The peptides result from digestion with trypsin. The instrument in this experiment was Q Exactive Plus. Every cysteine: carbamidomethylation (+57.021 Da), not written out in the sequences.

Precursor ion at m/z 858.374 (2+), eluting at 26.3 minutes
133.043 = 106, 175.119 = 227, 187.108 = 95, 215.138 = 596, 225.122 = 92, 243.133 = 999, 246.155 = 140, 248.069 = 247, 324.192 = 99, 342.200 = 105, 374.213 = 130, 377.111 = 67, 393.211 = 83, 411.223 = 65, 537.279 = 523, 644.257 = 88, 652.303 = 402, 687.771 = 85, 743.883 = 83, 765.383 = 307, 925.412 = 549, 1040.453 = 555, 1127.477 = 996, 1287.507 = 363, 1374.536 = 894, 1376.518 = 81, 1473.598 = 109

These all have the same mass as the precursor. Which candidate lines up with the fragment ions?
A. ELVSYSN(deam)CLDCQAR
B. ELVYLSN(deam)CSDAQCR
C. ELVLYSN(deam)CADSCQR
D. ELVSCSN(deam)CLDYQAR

Candidate D.

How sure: near certain
Annotation: {"y1": 175.119, "y2": 246.155, "y3": 374.213, "y4": 537.279, "y5": 652.303, "y6": 765.383, "y7": 925.412, "y8": 1040.453, "y9": 1127.477, "y10": 1287.507, "y10 2+": 644.257, "y11": 1374.536, "y11 2+": 687.771, "y12": 1473.598, "b2": 243.133, "b3": 342.200, "b2-H2O": 225.122, "b3-H2O": 324.192, "b4-H2O": 411.223, "a2": 215.138, "int. VS": 187.108, "int. SC": 248.069, "immonium C(cam)": 133.043}